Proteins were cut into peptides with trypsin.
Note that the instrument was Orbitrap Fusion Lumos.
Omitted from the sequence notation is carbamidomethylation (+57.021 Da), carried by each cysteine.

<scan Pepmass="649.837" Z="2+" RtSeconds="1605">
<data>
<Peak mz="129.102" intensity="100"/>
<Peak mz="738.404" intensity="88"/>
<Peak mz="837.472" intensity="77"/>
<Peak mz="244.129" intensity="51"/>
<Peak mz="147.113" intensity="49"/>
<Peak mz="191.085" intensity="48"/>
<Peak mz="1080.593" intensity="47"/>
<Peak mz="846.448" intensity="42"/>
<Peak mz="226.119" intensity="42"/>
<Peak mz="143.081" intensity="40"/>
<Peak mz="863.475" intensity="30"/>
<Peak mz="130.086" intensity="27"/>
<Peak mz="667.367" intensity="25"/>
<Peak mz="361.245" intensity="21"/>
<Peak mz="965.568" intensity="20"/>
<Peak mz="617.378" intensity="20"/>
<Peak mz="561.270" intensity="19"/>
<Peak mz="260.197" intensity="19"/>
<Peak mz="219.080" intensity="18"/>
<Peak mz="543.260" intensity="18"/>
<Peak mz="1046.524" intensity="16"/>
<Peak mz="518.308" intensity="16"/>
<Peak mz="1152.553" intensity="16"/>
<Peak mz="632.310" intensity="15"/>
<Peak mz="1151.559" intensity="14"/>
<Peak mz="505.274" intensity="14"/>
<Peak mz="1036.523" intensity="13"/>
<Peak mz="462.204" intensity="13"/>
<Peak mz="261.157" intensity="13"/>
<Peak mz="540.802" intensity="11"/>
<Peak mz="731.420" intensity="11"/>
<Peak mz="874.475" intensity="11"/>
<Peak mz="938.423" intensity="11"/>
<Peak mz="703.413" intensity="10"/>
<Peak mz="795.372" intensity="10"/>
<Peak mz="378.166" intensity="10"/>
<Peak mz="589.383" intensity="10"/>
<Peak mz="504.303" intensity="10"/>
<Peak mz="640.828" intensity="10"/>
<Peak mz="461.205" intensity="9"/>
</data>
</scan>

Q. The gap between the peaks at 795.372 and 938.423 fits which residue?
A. Peak-to-peak difference 143.051; matches glutamate (E) with methylation, residue mass 143.058.

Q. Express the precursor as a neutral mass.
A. 1297.659 Da, found by subtracting 1.00728 from the m/z and multiplying the difference by 2.

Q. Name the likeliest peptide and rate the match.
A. {"SMDKVAYE[+14.0157]TLK": 0.90}

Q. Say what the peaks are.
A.
129.102  y1-H2O
130.086  y1-NH3
147.113  y1
191.085  a2
219.080  b2
244.129  internal-DK
260.197  y2
361.245  y3
378.166  internal-AYE[+14.0157]
461.205  b8-NH3 2+
462.204  b4
504.303  y4
540.802  y9 2+
543.260  b5-H2O
561.270  b5
632.310  b6
640.828  precursor-H2O 2+
667.367  y5
738.404  y6
795.372  b7
837.472  y7
938.423  b8
965.568  y8
1080.593  y9
1152.553  b10

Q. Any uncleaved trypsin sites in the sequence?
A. 1 found, after K4.

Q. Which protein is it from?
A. Lipid/polyisoprenoid-binding YceI-like domain-containing protein (Fjoh_1780, A5FJ04), residues 91 to 101.

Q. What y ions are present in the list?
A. y1, y2, y3, y4, y5, y6, y7, y8 and y9.

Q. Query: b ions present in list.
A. b2, b4, b5, b6, b7, b8 and b10.